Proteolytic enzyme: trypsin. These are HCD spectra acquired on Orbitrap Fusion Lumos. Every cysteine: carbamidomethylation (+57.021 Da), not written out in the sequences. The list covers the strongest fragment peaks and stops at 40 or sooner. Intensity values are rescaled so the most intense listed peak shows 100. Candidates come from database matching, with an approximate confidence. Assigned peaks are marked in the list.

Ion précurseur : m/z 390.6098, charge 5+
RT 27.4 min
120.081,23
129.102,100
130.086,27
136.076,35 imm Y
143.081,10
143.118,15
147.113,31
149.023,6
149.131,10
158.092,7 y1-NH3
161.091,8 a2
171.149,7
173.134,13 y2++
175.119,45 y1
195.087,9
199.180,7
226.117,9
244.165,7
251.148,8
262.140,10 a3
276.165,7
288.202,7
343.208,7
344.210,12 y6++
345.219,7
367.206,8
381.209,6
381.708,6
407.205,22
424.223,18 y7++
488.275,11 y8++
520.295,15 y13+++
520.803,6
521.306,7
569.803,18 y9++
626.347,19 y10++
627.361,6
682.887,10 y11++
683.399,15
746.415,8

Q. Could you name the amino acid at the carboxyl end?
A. R, arginine.

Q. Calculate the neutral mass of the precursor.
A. 1948.013 Da, the result of (m/z minus 1.00728) times 5.

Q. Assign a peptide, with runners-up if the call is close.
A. STTTGHLIYKCGGIDK[+42.0470]R
How sure: 85%
Other contenders: none of these (confidence 15%)

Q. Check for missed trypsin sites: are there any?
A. The number of missed sites is 1: after K10.